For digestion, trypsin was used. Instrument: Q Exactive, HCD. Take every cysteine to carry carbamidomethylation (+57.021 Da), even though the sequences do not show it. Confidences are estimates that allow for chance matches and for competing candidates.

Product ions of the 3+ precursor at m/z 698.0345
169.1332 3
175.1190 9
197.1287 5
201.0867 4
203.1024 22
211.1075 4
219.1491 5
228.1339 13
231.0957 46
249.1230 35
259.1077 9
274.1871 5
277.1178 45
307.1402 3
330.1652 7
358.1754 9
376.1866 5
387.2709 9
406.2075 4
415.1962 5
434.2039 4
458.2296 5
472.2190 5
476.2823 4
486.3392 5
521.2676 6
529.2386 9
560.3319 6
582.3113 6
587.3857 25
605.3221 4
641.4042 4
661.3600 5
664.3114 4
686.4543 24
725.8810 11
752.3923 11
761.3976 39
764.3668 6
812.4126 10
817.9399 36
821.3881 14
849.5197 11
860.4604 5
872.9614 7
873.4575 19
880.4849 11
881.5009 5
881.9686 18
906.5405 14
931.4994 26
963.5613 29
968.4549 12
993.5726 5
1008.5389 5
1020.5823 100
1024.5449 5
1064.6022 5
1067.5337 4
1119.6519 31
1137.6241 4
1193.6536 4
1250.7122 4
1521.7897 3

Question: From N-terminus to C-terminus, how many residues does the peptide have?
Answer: 18 residues long.

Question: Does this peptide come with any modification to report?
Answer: No modification to report.

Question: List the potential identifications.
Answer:
  TEVQIAEQEAIKFETLSR	99%

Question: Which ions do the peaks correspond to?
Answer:
mz,ion
175.1190,y1
476.2823,y4
605.3221,y5
752.3923,y6
880.4849,y7
993.5726,y8
1064.6022,y9
1193.6536,y10
661.3600,y11^2+
725.8810,y12^2+
1521.7897,y13
761.3976,y13^2+
817.9399,y14^2+
881.9686,y15^2+
931.4994,y16^2+
231.0957,b2
330.1652,b3
458.2296,b4
872.9614,y15-H2O^2+
873.4575,y15-NH3^2+
203.1024,a2
Probable second peptide in the scan: EFVGGGYVTVLVR, charge 2, m/z 698.39; its peaks: y2 274.1871, b2 277.1178, b3 376.1866, y3 387.2709, y4 486.3392, y5 587.3857, y6 686.4543, y7 849.5197, y8 906.5405, y9 963.5613, y10 1020.5823, y11 1119.6519